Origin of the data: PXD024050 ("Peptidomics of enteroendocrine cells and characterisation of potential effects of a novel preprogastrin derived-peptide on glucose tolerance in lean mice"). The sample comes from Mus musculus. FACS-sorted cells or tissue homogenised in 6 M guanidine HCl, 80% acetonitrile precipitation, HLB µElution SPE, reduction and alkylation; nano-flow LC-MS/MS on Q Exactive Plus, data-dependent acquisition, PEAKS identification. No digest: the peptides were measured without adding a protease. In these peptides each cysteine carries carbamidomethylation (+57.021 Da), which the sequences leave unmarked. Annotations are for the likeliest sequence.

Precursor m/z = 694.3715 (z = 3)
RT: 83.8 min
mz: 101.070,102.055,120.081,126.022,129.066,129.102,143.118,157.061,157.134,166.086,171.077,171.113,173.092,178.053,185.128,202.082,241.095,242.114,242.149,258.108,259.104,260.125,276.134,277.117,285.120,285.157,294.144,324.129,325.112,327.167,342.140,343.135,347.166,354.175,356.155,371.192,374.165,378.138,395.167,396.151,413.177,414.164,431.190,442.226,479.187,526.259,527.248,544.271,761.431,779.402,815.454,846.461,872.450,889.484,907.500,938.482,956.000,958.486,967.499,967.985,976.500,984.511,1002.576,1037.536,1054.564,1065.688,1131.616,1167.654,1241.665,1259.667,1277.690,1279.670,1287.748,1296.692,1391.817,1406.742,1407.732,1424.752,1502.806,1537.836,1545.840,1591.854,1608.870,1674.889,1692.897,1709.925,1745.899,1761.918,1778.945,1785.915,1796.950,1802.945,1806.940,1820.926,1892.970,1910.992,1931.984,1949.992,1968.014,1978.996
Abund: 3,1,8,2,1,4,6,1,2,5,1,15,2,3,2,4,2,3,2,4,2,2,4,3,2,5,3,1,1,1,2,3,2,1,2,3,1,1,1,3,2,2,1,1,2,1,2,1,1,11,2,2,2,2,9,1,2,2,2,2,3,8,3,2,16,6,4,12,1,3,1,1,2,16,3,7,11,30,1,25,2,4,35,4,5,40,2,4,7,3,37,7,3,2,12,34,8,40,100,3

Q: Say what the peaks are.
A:
mz,ion
166.086,y1 +F
294.144,y2 +Q
779.402,y6
907.500,y7 +K
1054.564,y8 +F
1167.654,y9 +L
1296.692,y10 +E
1424.752,y11 +Q
1537.836,y12 +I
1608.870,y13 +A
1709.925,y14 +T
1796.950,y15 +S
1910.992,y16 +N
956.000,y16²⁺
1968.014,y17 +G
984.511,y17²⁺
171.113,b2 +IG
285.157,b3 +N
544.271,b6 +STA
276.134,y2-H2O
277.117,y2-NH3
889.484,y7-H2O
1037.536,y8-NH3
1279.670,y10-NH3
1406.742,y11-H2O
1407.732,y11-NH3
1591.854,y13-NH3
1692.897,y14-NH3
846.461,y14-H2O²⁺
1778.945,y15-H2O
1892.970,y16-H2O
1949.992,y17-H2O
354.175,b4-H2O
526.259,b6-H2O
527.248,b6-NH3
143.118,a2
157.134,int. AI-CO
173.092,int. TA
185.128,int. AI
202.082,int. NS
241.095,int. GNS-H2O
242.114,int. STA-H2O
242.149,int. IQ
258.108,int. QE
259.104,int. GNS
260.125,int. STA
371.192,int. IQE
374.165,int. NSTA
442.226,int. AIQE
101.070,imm Q
102.055,imm E
120.081,imm F

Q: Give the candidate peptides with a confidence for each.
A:
1) IGNSTAIQELFKRISEQF [confident, 99%]